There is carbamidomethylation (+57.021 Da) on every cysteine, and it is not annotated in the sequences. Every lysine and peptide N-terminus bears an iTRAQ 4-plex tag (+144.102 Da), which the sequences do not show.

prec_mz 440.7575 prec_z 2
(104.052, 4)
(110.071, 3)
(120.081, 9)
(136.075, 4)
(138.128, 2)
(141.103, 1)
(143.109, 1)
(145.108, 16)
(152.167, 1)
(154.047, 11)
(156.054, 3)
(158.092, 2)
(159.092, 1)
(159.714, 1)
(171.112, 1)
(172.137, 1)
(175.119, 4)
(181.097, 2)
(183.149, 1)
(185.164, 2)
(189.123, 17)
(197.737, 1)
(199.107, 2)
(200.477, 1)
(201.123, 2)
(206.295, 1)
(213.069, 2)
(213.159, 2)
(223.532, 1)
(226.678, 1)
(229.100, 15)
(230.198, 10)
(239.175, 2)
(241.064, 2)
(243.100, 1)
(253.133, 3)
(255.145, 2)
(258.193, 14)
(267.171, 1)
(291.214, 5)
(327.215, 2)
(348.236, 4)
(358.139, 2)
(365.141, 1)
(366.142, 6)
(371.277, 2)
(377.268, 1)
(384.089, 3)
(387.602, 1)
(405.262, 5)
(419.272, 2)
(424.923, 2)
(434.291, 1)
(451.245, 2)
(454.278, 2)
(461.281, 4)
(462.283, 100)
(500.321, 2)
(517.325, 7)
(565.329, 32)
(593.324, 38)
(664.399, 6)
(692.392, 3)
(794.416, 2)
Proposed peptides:
  LFGMVLG (more likely than not, 80%)
  other (less likely, 20%)
Measured neutral mass: 879.500 Da
Assigned peaks: 462.283 = b3, 593.324 = b4, 565.329 = a4, 189.123 = y2, 145.108 = cleaved tag, 258.193 = b1, 230.198 = a1, 120.081 = F immonium, 664.399 = a5, 405.262 = b2, 104.052 = M immonium, 692.392 = b5, 185.164 = int VL-28, 213.159 = int VL, 377.268 = a2, 434.291 = a3, 171.112 = y2-18

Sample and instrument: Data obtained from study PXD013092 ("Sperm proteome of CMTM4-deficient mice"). The sample comes from Mus musculus. Conditions of this sample: material: sperm; itraq mix: Cmtm4 knockout and wild type. Proteolytic enzyme: trypsin. For these measurements the instrument was Q Exactive.